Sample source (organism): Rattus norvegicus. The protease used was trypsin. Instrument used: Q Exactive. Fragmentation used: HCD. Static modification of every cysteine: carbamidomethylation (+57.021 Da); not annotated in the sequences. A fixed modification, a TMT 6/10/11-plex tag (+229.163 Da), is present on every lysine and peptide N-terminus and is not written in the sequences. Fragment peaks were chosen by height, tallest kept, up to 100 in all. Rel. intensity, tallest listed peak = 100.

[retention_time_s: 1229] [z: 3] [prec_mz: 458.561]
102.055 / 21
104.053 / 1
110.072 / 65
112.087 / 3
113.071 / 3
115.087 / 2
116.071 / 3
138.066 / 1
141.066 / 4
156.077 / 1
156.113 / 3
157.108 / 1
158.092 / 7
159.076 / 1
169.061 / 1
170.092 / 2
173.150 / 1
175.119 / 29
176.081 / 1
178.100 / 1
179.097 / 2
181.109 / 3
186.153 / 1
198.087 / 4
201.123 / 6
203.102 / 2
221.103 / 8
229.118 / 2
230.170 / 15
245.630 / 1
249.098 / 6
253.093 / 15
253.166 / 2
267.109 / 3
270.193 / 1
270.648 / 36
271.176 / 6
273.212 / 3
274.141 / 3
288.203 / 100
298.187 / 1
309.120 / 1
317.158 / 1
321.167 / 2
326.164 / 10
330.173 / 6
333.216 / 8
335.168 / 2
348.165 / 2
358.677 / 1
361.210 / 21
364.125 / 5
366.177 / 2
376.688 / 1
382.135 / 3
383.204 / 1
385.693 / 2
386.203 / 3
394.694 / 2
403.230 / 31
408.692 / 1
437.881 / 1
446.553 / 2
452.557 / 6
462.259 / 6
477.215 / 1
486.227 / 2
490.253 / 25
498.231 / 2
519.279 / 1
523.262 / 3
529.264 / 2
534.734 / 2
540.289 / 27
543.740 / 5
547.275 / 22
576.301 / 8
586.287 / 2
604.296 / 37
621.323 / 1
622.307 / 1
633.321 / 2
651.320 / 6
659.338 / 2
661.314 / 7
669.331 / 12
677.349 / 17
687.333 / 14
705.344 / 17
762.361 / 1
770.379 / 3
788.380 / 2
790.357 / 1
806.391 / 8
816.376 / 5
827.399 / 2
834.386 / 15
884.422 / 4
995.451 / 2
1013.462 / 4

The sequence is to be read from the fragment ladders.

The precursor, m/z 458.561 with charge state 3+, has neutral mass 1372.661 Da.

y series, read from the C-terminus, starting from water plus a proton (19.018):
y1 175.119: +156.101 = R
y2 288.203: +113.084 = L/I
y3 403.230: +115.027 = D
y4 540.289: +137.059 = H
y5 669.331: +129.042 = E
y6 770.379: +101.048 = T
y7 827.399: +57.020 = G
y8 884.422: +57.023 = G
y9 1013.462: +129.040 = E
The last y ion falls 360.21 short of MH+, which corresponds to M with the terminal +229.16

b series, reading in from the N-terminus, initial value a proton (1.007):
b1 361.210: +360.203 = M with the terminal +229.16
b2 490.253: +129.043 = E
b3 547.275: +57.022 = G
b4 604.296: +57.021 = G
b5 705.344: +101.048 = T
b6 834.386: +129.042 = E

Answer: the peptide is MEGGTEHDLR, with calculated mass 1372.661 Da. These steps cannot tell L from I.

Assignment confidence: 99%
Assigned peaks: [(102.055, "Imm-E"), (104.053, "Imm-M"), (110.072, "Imm-H"), (112.087, "Imm-R-17"), (141.066, "int. GT-18"), (157.108, "y1-18"), (158.092, "y1-17"), (159.076, "int. GT"), (175.119, "y1"), (201.123, "int. DL-28"), (229.118, "int. DL"), (230.170, "cleaved tag"), (249.098, "int. EH-18"), (253.093, "int. HD"), (267.109, "int. EH"), (270.193, "y2-18"), (270.648, "y4^2"), (271.176, "y2-17"), (288.203, "y2"), (326.164, "y5-18^2"), (333.216, "a1"), (335.168, "y5^2"), (361.210, "b1"), (364.125, "int. EHD-18"), (366.177, "int. HDL"), (376.688, "y6-18^2"), (382.135, "int. EHD"), (385.693, "y6^2"), (386.203, "y3-17"), (403.230, "y3"), (452.557, "precursor-18^3"), (462.259, "a2"), (486.227, "b7^2"), (490.253, "b2"), (498.231, "y9-18^2"), (519.279, "a3"), (523.262, "y4-17"), (529.264, "b3-18"), (534.734, "b8-18^2"), (540.289, "y4"), (543.740, "b8^2"), (547.275, "b3"), (576.301, "a4"), (586.287, "b4-18"), (604.296, "b4"), (651.320, "y5-18"), (669.331, "y5"), (677.349, "a5"), (687.333, "b5-18"), (705.344, "b5"), (770.379, "y6"), (806.391, "a6"), (816.376, "b6-18"), (827.399, "y7"), (834.386, "b6"), (884.422, "y8"), (995.451, "y9-18"), (1013.462, "y9")]